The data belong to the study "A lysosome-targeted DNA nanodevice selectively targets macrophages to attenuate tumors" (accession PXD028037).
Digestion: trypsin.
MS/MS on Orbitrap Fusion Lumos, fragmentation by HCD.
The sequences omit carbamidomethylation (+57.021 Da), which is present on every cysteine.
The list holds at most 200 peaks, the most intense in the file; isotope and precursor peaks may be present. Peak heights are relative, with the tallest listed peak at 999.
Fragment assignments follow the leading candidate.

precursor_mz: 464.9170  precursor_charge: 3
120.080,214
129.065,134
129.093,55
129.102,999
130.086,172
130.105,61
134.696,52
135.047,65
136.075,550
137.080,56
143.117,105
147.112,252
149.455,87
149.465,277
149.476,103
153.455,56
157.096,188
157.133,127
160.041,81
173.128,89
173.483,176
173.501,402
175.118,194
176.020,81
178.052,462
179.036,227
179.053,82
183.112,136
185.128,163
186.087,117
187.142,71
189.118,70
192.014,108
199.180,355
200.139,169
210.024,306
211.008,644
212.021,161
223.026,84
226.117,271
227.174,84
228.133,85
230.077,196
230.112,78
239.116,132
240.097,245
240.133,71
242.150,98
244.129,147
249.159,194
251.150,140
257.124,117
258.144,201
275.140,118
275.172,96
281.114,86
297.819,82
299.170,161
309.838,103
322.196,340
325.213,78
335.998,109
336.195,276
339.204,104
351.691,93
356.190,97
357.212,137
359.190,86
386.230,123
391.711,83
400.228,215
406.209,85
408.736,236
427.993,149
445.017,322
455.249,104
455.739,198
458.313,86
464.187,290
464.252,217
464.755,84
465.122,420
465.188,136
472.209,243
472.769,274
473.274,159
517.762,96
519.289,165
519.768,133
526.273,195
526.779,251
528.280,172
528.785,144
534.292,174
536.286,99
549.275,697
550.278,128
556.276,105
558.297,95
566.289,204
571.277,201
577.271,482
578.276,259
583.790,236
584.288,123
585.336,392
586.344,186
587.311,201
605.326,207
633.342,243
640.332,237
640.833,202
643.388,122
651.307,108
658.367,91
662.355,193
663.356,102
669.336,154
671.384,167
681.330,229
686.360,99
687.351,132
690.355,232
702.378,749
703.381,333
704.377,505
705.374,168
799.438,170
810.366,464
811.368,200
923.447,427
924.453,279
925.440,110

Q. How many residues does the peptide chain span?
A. The peptide is 11 residues long.

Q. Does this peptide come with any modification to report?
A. No modification to report.

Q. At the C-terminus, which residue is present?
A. Lysine, written K.

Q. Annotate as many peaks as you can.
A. 129.102 is y1-H2O; 549.275 is y4-NH3; 136.075 is Imm-Y; 810.366 is y6; 923.447 is y7; 199.180 is a2; 924.453 is y7 13C; 147.112 is y1; 526.779 is y8^2 13C; 640.332 is y10^2; 583.790 is y9^2; 681.330 is y5; 566.289 is y4; 640.833 is y10^2 13C; 258.144 is y2-NH3; 811.368 is y6 13C; 526.273 is y8^2; 130.086 is y1-NH3; 357.212 is internal LDK; 550.278 is y4-NH3 13C; 584.288 is y9^2 13C; 275.140 is y4-NH3^2; 517.762 is y8-NH3^2; 275.172 is y2; 227.174 is b2; 130.105 is y1-H2O 13C; 137.080 is Imm-Y 13C

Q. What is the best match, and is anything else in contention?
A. ILDKLEDYQQK [0.99]

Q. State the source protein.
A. Nuclear pore complex protein Nup160 (Nup160, Q9Z0W3), residues 1378 to 1388.

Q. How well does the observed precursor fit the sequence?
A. Theory gives m/z 464.9172; the error is then -0.3 ppm.

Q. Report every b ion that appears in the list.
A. b2.